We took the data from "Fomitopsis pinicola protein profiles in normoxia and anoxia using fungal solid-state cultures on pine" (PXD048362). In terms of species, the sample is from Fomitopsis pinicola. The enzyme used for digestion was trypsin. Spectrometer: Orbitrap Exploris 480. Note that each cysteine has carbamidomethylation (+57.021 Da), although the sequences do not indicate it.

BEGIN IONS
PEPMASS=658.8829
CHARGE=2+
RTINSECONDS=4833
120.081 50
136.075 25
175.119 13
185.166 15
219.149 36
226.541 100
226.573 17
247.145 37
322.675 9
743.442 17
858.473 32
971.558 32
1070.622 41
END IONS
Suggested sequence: FVVLDDAVLVAR (confidence 90%)
Monoisotopic mass: 1315.7500 Da
Mass error: +1.0 ppm
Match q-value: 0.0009
From protein: Exocyst complex component EXO84 (FOMPIDRAFT_1037724, S8DXP4)
Residues: 260-271
Order taken from the database: F1-V2, D6-A11
Fragment matches: 120.081: imm(F), 175.119: y1, 219.149: a2, 247.145: b2, 743.442: y7, 858.473: y8, 971.558: y9, 1070.622: y10